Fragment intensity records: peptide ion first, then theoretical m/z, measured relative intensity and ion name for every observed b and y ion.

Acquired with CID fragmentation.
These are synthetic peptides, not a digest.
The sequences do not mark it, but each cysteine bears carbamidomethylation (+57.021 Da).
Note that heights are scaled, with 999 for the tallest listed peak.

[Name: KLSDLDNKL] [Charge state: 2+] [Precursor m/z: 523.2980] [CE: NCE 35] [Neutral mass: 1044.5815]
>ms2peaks
222.626|2 [b4++] 242.186|146 [b2] 245.137|3 [y4++] 260.197|50 [y2] 301.679|2 [y5++] 329.218|95 [b3] 359.193|7 [y6++] 374.240|680 [y3] 444.245|325 [b4] 457.751|143 [b8++]
459.251|5 [y8++] 489.267|100 [y4] 557.329|198 [b5] 602.351|293 [y5] 672.356|999 [b6] 717.378|43 [y6] 786.399|246 [b7] 804.410|439 [y7] 914.494|169 [b8] 917.494|373 [y8]
END

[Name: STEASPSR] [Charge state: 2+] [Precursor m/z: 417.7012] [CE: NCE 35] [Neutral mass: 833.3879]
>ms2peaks
175.119|44 [y1] 189.087|383 [b2] 223.622|19 [y4++] 259.140|6 [y5++] 262.151|29 [y2] 318.130|180 [b3] 323.661|227 [y6++] 359.204|393 [y3] 374.185|77 [y7++] 389.167|358 [b4]
446.236|589 [y4] 476.199|151 [b5] 517.273|660 [y5] 573.251|9 [b6] 646.315|999 [y6] 660.284|14 [b7] 747.363|4 [y7]
END

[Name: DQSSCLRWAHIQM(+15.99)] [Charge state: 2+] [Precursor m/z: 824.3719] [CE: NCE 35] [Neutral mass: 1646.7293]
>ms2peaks
244.093|11 [b2] 294.112|81 [y2] 331.125|8 [b3] 401.189|5 [y6++] 407.196|88 [y3] 418.157|7 [b4] 424.190|3 [b7++] 479.240|12 [y7++] 517.230|6 [b8++] 535.782|5 [y8++]
544.255|214 [y4] 578.188|8 [b5] 615.292|81 [y5] 621.278|172 [b10++] 659.313|61 [y10++] 677.820|355 [b11++] 691.272|26 [b6] 702.829|140 [y11++] 741.849|999 [b12++] 766.858|557 [y12++]
801.371|81 [y6] 847.373|93 [b7] 957.472|69 [y7] 1033.452|100 [b8] 1070.556|35 [y8] 1104.489|364 [b9] 1230.587|14 [y9] 1241.548|298 [b10] 1317.619|14 [y10] 1354.632|407 [b11]
1404.651|19 [y11] 1482.691|7 [b12]
END

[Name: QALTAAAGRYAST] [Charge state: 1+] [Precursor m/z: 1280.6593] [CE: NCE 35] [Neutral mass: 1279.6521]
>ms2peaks
414.235|14 [b4] 441.198|12 [y4] 485.272|18 [b5] 556.309|29 [b6] 597.299|38 [y5] 627.346|30 [b7] 654.321|76 [y6] 684.367|16 [b8] 725.358|97 [y7] 796.395|158 [y8]
840.469|513 [b9] 867.432|206 [y9] 968.480|243 [y10] 1003.532|162 [b10] 1074.569|191 [b11] 1081.564|162 [y11] 1152.601|90 [y12] 1161.601|999 [b12]
END

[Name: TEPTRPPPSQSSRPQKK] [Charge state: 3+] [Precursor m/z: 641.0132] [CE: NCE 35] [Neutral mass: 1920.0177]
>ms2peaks
231.098|47 [b2] 275.208|4 [y2] 293.153|1 [b5++] 328.150|1 [b3] 328.714|1 [y5++] 341.680|2 [b6++] 372.230|2 [y6++] 390.206|6 [b7++] 415.746|4 [y7++] 429.198|1 [b4]
438.732|2 [b8++] 479.775|5 [y8++] 482.248|2 [b9++] 500.319|8 [y4] 523.291|2 [y9++] 546.278|4 [b10++] 571.817|5 [y10++] 585.299|45 [b5] 589.794|3 [b11++] 620.344|36 [y11++]
633.310|2 [b12++] 656.420|3 [y5] 668.870|89 [y12++] 682.352|2 [b6] 711.360|22 [b13++] 743.452|7 [y6] 746.921|8 [y13++] 759.887|3 [b14++] 779.405|1 [b7] 797.445|17 [y14++]
823.916|33 [b15++] 830.484|20 [y7] 845.971|999 [y15++] 887.963|392 [b16++] 910.492|6 [y16++] 958.543|3 [y8] 963.489|4 [b9] 1045.575|4 [y9] 1091.548|2 [b10] 1142.628|4 [y10]
1178.580|1 [b11] 1239.680|1 [y11] 1265.612|1 [b12] 1336.733|4 [y12] 1421.713|1 [b13] 1492.834|1 [y13]
END

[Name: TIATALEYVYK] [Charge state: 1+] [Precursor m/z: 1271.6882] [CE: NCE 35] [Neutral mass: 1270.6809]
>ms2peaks
387.224|2 [b4] 409.245|64 [y3] 458.261|47 [b5] 571.345|123 [b6] 572.308|999 [y4] 700.388|237 [b7] 701.350|428 [y5] 814.435|361 [y6] 863.451|370 [b8] 885.472|193 [y7]
962.519|317 [b9] 986.519|293 [y8] 1057.556|367 [y9] 1125.583|105 [b10] 1170.641|21 [y10]
END